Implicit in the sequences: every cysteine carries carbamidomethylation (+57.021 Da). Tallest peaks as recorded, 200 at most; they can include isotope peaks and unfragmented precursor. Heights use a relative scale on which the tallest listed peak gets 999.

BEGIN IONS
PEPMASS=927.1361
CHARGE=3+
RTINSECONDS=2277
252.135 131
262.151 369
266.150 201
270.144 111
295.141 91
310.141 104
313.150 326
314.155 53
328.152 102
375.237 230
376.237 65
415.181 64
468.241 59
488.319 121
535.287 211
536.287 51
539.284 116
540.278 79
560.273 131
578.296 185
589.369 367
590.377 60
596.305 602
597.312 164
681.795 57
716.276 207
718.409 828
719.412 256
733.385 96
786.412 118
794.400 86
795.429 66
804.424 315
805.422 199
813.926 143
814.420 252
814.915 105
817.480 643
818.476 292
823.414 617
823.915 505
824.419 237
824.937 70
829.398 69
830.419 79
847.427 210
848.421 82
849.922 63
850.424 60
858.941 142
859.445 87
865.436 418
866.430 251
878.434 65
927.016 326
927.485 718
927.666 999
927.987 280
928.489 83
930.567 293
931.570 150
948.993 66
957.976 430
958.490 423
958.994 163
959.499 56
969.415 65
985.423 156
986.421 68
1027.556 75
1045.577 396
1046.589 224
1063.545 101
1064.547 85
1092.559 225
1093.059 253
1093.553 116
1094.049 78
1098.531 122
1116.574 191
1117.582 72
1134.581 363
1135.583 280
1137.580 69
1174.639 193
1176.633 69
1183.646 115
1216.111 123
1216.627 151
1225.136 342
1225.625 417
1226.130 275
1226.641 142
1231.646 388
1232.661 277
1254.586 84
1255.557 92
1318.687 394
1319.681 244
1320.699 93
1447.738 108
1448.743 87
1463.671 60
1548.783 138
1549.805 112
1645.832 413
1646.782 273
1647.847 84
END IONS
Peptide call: AASTPPAPTAPTAPTESGEDLVETLLSR
Confidence: 99%
Share of listed intensity explained: 64%; Backbone bonds with an ion: 19 of 27; Protein: TssC1 N-terminal domain-containing protein (MXAN_0113, Q1DG27); Species: Myxococcus xanthus; Measured neutral mass: 2778.386 Da
Ion assignments: 252.135 internal APT-H2O, 262.151 y2, 266.150 internal PPA, 270.144 internal APT, 310.141 internal PTE-H2O, 313.150 b4-H2O, 314.155 b4-H2O+i, 328.152 internal PTE, 375.237 y3, 376.237 y3+i, 415.181 internal PTES, 488.319 y4, 535.287 internal PPAPTA, 536.287 internal PPAPTA+i, 539.284 internal PTAPTA, 578.296 b7-H2O, 589.369 y5, 590.377 y5+i, 596.305 b7, 597.312 b7+i, 718.409 y6, 719.412 y6+i, 794.400 b9, 814.420 y15-H2O²⁺, 814.915 y15-H2O²⁺+i, 817.480 y7, 818.476 y7+i, 823.414 y15²⁺, 823.915 y15²⁺+i, 824.419 y15²⁺+2i, 847.427 b10-H2O, 849.922 y16-H2O²⁺, 850.424 y16-H2O²⁺+i, 858.941 y16²⁺, 859.445 y16²⁺+i, 865.436 b10, 930.567 y8, 931.570 y8+i, 948.993 y18-H2O²⁺, 957.976 y18²⁺, 1045.577 y9, 1046.589 y9+i, 1063.545 b12, 1064.547 b12+i, 1092.559 y21²⁺, 1093.059 y21²⁺+i, 1093.553 y21²⁺+2i, 1094.049 y21²⁺+3i, 1116.574 b13-H2O, 1117.582 b13-H2O+i, 1134.581 b13, 1135.583 b13+i, 1174.639 y10, 1216.111 y24-H2O²⁺, 1225.136 y24²⁺, 1231.646 b14, 1318.687 y12, 1319.681 y12+i, 1447.738 y13, 1448.743 y13+i, 1548.783 b17, 1645.832 y15

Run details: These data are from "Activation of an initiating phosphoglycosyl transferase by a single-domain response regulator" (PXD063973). The specimen is from Myxococcus xanthus DK 1622. The sample: strain: DK1622 background; material: cells. enzyme=trypsin. Fragmentation was carried out by HCD, with Orbitrap Exploris 480 as the instrument.